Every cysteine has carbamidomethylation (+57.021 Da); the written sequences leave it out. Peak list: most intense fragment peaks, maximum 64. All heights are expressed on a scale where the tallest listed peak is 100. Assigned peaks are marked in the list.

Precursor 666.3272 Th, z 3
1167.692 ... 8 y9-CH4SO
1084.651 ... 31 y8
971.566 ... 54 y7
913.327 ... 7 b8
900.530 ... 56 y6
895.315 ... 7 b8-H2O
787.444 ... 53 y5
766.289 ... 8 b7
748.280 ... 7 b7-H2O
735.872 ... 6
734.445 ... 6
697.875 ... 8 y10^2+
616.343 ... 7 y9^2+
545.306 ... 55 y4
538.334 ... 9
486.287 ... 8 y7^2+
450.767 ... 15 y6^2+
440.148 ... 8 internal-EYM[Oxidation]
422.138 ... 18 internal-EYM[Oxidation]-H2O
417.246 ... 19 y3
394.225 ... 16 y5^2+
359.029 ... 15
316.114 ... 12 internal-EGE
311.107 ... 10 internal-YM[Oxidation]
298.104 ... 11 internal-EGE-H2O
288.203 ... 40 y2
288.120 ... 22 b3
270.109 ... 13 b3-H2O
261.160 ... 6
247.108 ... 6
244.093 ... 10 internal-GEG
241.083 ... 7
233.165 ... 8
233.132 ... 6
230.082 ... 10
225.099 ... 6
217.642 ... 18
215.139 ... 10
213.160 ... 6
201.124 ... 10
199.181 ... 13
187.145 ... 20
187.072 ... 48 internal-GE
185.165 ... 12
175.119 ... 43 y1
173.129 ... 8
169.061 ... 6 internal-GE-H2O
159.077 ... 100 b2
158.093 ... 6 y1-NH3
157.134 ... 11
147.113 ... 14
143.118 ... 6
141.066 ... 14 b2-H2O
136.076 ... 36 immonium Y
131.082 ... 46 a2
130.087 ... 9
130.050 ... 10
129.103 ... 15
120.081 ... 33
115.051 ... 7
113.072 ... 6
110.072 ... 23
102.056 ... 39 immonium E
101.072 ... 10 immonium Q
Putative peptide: TGEGEEYM[Oxidation]LALK[GG]QELR 99%
Modified residues: oxidation on M8 and a diglycine remnant of ubiquitin on K12
Theoretical neutral mass: 1995.9572 Da
Error: +1.3 ppm
Matched intensity: 73%
Bonds covered: 12 of 15
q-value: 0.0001
Protein: DNA-directed RNA polymerase III subunit RPC7 (POLR3G, O15318)
Species: Homo sapiens
Stretches of unproven order: T1-G2, G4-E6

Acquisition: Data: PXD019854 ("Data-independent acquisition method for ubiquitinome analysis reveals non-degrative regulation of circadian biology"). Origin (species): Homo sapiens. Sample conditions: strain: U2OS; material: cells; treatment: MG132 (proteasome inhibitor); dose: 10 µM; time: 4 h; medium: DMEM with 10% fetal bovine serum; extract: diGly (K-ε-GG) antibody enrichment; fraction: pool P2. Digested with trypsin. Mass spectrometer: Q Exactive. Fragmentation method: HCD.